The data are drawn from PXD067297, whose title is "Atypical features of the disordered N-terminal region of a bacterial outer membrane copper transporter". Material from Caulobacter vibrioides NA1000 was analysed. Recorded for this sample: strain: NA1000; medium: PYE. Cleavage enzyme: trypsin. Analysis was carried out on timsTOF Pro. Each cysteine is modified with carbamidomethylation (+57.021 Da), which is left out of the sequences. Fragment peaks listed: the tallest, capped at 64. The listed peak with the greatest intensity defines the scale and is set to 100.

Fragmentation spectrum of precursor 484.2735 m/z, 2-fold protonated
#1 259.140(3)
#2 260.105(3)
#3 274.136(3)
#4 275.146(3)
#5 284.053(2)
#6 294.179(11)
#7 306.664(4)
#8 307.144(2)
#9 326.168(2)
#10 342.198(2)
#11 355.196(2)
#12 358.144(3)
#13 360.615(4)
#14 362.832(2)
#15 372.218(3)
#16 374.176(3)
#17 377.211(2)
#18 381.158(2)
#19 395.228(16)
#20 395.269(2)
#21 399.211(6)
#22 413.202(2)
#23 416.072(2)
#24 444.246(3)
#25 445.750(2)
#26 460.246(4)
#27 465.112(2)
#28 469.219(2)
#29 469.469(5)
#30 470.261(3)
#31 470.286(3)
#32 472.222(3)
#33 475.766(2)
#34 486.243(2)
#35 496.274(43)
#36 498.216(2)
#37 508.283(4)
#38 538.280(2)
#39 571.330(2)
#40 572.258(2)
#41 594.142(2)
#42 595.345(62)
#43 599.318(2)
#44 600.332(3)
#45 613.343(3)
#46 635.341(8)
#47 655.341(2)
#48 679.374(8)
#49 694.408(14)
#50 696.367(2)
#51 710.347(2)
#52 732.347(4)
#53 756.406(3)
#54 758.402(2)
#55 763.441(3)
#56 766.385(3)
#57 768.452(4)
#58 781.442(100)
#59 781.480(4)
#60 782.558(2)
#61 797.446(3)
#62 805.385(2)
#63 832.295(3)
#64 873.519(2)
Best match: SVSVVTTFK - confident
Modified residues: none | Elemental formula: C44H74N10O14 | Monoisotopic mass: 966.5386 Da | Bonds covered: 6 of 8 | From protein: ABC transporter-associated protein SufB (sufB, A0A0H3C9H3) | Location: 140-148 | Protein's organism: Caulobacter vibrioides | Cleavage: one end was not made by the enzyme
Peak assignments:
| m/z | ion |
|---|---|
| 294.179 | y2 |
| 395.228 | y3 |
| 496.274 | y4 |
| 595.345 | y5 |
| 694.408 | y6 |
| 781.442 | y7 |
| 274.136 | b3 |
| 377.211 | y3-18 |
| 763.441 | y7-18 |
| 355.196 | b4-18 |
| 475.766 | prec-17(2+) |